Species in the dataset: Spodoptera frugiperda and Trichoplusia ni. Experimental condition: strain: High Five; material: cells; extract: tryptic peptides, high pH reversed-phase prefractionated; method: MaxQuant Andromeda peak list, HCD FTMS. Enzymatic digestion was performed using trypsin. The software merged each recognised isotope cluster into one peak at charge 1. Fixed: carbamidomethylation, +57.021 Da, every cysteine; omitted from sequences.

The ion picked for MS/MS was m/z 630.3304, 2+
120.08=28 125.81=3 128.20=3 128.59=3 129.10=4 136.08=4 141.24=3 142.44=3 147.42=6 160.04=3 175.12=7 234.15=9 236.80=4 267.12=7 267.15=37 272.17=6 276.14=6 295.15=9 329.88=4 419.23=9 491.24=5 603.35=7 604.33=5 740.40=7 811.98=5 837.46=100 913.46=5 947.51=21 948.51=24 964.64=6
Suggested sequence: FFQPHQAGLSK
Certainty: 0.99
Monoisotopic mass: 1258.6459 Da | Error: +0.3 ppm | Observed mass: 1258.646 Da | Cleavage: one end was not made by the enzyme | Order not shown by the fragments: Q6-L9, S10-K11
Peak identities: y_8 = 837.46; a_2 = 267.15; imm. F = 120.08; y_9-NH3 = 948.51; y_9-H2O = 947.51; y_8^2 = 419.23; b_2 = 295.15; y_2 = 234.15; y_7 = 740.40; y_6 = 603.35; int. FQ = 276.14; int. QPHQ = 491.24; int. PHQAGL = 604.33; y_1-H2O = 129.10